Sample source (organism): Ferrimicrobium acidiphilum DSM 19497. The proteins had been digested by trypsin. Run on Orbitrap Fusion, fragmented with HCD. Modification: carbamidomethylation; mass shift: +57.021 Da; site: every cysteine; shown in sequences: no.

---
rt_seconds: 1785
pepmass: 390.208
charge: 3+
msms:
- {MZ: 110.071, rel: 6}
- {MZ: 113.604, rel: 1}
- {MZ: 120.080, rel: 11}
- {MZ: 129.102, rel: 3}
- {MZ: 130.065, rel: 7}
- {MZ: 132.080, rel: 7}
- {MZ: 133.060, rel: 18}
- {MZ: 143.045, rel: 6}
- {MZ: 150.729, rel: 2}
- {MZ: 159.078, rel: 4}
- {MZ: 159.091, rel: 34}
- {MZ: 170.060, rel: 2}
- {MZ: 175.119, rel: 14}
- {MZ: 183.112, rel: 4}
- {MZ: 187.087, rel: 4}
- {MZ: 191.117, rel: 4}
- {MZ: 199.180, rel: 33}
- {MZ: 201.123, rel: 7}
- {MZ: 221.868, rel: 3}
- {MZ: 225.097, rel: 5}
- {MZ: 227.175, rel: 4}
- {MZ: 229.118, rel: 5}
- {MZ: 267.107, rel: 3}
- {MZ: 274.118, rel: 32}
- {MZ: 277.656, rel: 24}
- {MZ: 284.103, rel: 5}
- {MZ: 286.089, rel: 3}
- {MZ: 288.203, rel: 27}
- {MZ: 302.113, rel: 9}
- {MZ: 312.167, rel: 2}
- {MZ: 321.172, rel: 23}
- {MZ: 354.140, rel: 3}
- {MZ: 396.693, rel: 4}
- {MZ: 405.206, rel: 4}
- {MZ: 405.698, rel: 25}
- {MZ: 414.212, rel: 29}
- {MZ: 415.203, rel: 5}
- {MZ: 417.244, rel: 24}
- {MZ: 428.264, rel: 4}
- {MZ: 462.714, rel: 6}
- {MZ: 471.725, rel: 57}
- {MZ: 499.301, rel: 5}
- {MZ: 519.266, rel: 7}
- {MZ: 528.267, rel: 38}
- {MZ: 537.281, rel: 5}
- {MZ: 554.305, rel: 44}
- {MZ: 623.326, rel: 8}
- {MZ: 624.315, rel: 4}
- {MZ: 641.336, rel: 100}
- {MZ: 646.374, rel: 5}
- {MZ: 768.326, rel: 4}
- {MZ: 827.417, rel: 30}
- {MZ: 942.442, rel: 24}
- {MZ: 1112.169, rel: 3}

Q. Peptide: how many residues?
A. Number of residues: 9.

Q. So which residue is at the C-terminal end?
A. Arginine, R.

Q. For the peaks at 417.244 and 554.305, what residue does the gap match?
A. The residue matching the gap of 137.061 is histidine (H), residue mass 137.059.

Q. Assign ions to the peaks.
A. 175.119 y1 +R; 288.203 y2 +L; 417.244 y3 +E; 554.305 y4 +H; 277.656 y4 2+; 641.336 y5 +S; 321.172 y5 2+; 827.417 y6 +W; 414.212 y6 2+; 942.442 y7 +D; 471.725 y7 2+; 528.267 y8 2+ +L; 227.175 b2 +IL; 537.281 y4-NH3; 623.326 y5-H2O; 624.315 y5-NH3; 312.167 y5-H2O 2+; 405.206 y6-H2O 2+; 405.698 y6-NH3 2+; 519.266 y8-H2O 2+; 199.180 a2; 201.123 int. LD-CO; 225.097 int. SH; 229.118 int. LD; 267.107 int. HE; 274.118 int. WS; 302.113 int. DW; 354.140 int. SHE; 110.071 Imm-H; 159.091 Imm-W

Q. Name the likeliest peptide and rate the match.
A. ILDWSHELR
Confidence: 99%

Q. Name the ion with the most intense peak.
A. Ion: y5. m/z: 641.336. Corresponds to the last 5 residues (SHELR), charge 1+.

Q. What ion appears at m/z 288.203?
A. The signal at m/z 288.203 is annotated y2: the last 2 residues (LR), charge 1+.

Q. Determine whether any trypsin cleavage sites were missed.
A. No.